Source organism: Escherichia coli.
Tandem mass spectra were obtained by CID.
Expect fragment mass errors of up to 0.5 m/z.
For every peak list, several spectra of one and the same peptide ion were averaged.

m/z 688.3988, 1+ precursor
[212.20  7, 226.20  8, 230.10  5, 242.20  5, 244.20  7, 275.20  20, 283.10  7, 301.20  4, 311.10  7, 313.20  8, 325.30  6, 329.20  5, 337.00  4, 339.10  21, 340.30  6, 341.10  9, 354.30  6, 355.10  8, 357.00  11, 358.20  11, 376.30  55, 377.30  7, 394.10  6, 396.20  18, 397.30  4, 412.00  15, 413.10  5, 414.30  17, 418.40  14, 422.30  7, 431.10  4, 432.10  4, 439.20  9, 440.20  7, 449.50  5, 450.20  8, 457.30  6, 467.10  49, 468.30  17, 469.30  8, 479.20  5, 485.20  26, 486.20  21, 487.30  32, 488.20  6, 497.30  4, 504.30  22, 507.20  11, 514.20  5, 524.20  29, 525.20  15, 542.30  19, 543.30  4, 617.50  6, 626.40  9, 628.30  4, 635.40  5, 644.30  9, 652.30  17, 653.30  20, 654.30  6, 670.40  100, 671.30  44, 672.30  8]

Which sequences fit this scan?
1. ALQTAGK [confident, 99%]

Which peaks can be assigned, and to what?
| m/z | ion |
|---|---|
| 670.40 | parent-H2O |
| 376.30 | y4 |
| 487.30 | y5-NH3 |
| 485.20 | b5 |
| 504.30 | y5 |
| 275.20 | y3 |
| 542.30 | b6 |
| 396.20 | b4-H2O |
| 414.30 | b4 |
| 377.30 | y4 13C |
| 488.20 | y5-NH3 13C |
| 397.30 | b4-H2O 13C |
| 543.30 | b6 13C |

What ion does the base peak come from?
m/z 670.40 is assigned as parent-H2O, that is, the whole peptide after loss of water.

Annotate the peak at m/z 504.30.
m/z 504.30 corresponds to y5, i.e. the last 5 residues (QTAGK), charge 1+.

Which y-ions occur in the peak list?
y3, y4 and y5.